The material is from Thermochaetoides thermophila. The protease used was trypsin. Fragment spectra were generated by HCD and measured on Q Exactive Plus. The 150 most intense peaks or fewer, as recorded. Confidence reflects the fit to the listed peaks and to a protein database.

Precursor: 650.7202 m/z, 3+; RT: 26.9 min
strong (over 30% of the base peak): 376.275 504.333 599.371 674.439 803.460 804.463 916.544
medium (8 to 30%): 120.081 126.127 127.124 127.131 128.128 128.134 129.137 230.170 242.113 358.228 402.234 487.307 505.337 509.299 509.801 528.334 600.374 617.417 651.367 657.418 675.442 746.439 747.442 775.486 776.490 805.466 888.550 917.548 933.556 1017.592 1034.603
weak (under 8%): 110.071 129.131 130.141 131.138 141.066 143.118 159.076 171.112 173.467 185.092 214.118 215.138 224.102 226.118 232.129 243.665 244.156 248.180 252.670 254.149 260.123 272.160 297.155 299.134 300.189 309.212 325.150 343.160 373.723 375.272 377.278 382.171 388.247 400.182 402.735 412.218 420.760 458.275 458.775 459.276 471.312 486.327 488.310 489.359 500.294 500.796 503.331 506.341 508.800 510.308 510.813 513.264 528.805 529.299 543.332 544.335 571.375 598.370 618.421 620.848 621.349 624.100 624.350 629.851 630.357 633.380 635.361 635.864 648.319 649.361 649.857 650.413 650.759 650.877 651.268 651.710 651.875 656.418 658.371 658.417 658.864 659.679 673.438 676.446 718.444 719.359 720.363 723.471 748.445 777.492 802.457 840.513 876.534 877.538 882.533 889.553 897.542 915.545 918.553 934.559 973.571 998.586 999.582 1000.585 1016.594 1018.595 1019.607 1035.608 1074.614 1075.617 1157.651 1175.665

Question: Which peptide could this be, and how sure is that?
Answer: [+229.1629]-QLGAFGITGTTGLQK[+229.1629] (confident)

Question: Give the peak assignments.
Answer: 803.460 is b6; 504.333 is y2; 674.439 is y4; 376.275 is y1; 916.544 is b7; 599.371 is b4; 804.463 is b6 13C; 746.439 is b5; 775.486 is y5; 617.417 is y3; 917.548 is b7 13C; 675.442 is y4 13C; 1017.592 is b8; 505.337 is y2 13C; 120.081 is F immonium; 230.170 is tag ion; 933.556 is y7; 600.374 is b4 13C; 242.113 is internal TGT-H2O; 487.307 is y2-NH3; 1034.603 is y8; 127.124 is reporter ion; 747.442 is b5 13C; 776.490 is y5 13C; 888.550 is a7; 528.334 is b3; 805.466 is b6 13C2; 127.131 is reporter ion; 128.128 is reporter ion; 129.137 is reporter ion; 128.134 is reporter ion; 126.127 is reporter ion; 358.228 is b1; 657.418 is y4-NH3; 129.131 is reporter ion; 130.141 is reporter ion; 377.278 is y1 13C; 876.534 is y6; 915.545 is y7-H2O; 471.312 is b2; 1018.595 is b8 13C; 1074.614 is b9; 934.559 is y7 13C; 618.421 is y3 13C; 131.138 is reporter ion; 159.076 is internal TG; 143.118 is internal LG-CO; 1035.608 is y8 13C; 272.160 is internal GIT; 571.375 is a4; 889.553 is a7 13C; 1075.617 is b9 13C; 254.149 is internal GIT-H2O; 1016.594 is y8-H2O; 918.553 is b7 13C2; 718.444 is a5; 676.446 is y4 13C2; 1019.607 is b8 13C2; 999.582 is b8-H2O; 260.123 is internal TGT; 877.538 is y6 13C; 252.670 is y2(2+); 215.138 is internal IT; 488.310 is y2-NH3 13C; 1175.665 is b10; 658.417 is y4-NH3 13C; 508.800 is y8-H2O(2+); 171.112 is internal LG; 458.275 is y7-H2O(2+); 1157.651 is b10-H2O; 309.212 is y3(2+); 244.156 is y2-NH3(2+); 141.066 is internal TG-H2O; 506.341 is y2 13C2; 777.492 is y5 13C2; 748.445 is b5 13C2; 388.247 is y5(2+); 1000.585 is b8-H2O 13C

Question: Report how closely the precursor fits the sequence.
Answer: Expected m/z 650.7190; deviation +1.9 ppm.